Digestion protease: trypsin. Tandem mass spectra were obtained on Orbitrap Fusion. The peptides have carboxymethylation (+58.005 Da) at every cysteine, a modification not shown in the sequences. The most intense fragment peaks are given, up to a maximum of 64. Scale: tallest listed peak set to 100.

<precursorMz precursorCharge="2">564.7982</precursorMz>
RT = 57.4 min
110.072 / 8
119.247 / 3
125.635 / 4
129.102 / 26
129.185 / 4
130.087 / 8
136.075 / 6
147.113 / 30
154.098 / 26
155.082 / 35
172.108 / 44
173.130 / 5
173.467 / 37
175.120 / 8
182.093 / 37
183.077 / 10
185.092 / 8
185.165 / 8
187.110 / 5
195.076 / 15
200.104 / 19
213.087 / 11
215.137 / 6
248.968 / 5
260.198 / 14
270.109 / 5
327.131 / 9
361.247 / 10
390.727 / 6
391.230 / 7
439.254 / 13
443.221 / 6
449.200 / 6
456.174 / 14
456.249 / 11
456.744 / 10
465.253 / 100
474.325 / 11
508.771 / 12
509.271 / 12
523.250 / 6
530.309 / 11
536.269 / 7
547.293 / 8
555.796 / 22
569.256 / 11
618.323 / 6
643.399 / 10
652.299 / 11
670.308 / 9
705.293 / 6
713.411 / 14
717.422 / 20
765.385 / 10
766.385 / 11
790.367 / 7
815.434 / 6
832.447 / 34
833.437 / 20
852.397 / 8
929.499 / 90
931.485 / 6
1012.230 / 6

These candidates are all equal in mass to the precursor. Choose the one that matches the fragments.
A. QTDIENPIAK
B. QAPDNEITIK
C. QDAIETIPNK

Choose B, QAPDNEITIK. Matched b and y ions stand at 1 for A, 8 for B and 1 for C.

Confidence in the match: confident
Assigned peaks: y1 +K = 147.11, y2 +I = 260.20, y3 +T = 361.25, y6 +NEI = 717.42, y7 +D = 832.45, y8 +P = 929.50, y8 2+ = 465.25, b2 +QA = 200.10, y1-H2O = 129.10, y1-NH3 = 130.09, y8-H2O 2+ = 456.25, y8-NH3 2+ = 456.74, b2-H2O = 182.09, b2-NH3 = 183.08, a2 = 172.11, precursor-H2O 2+ = 555.80, int PD-CO = 185.09, int PD = 213.09, int PDN = 327.13, int PDNE = 456.17, int PDNEI = 569.26, int PDNEIT = 670.31